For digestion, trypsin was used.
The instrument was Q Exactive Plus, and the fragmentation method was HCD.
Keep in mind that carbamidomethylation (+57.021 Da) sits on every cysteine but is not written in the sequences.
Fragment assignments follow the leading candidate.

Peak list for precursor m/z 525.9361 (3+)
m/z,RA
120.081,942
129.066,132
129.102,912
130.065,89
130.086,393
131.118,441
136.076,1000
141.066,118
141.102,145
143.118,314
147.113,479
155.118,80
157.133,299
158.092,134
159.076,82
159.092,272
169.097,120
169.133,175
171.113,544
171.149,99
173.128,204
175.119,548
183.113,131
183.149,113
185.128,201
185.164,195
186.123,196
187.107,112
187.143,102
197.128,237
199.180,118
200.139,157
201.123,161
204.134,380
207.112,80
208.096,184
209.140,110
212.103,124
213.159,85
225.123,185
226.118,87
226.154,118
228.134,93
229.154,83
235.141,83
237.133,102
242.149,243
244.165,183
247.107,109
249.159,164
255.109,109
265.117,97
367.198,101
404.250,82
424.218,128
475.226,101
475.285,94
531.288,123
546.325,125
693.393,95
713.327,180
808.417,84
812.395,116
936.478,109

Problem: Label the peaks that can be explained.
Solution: 147.11 [y1 +K] | 204.13 [y2 +G] | 367.20 [y3 +Y] | 424.22 [y4 +G] | 713.33 [y7 +GTM] | 812.40 [y8 +V] | 475.23 [y9²⁺ +H] | 242.15 [b2 +LQ] | 129.10 [y1-H2O] | 130.09 [y1-NH3] | 186.12 [y2-H2O] | 187.11 [y2-NH3] | 225.12 [b2-NH3] | 136.08 [immonium Y]

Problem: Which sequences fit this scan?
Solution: LQGASGIHVGTMGYGK
Confidence: 95%

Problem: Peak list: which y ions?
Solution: y1, y2, y3, y4, y7, y8 and y9.